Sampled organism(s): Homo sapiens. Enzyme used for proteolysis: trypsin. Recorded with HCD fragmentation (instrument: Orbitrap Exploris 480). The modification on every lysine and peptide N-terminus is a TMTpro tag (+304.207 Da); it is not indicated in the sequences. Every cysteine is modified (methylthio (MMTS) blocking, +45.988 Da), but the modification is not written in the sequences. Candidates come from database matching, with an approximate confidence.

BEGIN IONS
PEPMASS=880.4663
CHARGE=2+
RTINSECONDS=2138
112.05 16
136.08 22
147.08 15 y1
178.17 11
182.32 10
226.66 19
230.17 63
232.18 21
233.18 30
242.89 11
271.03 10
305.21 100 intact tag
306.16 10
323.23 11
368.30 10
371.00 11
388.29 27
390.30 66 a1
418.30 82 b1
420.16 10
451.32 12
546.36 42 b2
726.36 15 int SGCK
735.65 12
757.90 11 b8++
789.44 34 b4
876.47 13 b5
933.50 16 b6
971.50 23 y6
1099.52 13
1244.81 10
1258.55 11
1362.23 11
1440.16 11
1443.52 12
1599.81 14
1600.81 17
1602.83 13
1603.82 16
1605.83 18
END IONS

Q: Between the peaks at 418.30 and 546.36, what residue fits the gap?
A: That is a gap of 128.06, so it matches glutamine (Q) (residue mass 128.06).

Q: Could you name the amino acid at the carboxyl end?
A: It is glutamine (Q).

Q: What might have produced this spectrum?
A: IQQDSGCKVQ (confidence 0.99)

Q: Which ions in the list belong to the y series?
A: y1 and y6.

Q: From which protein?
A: Far upstream element-binding protein 2 (KHSRP, Q92945), residues 170 to 179.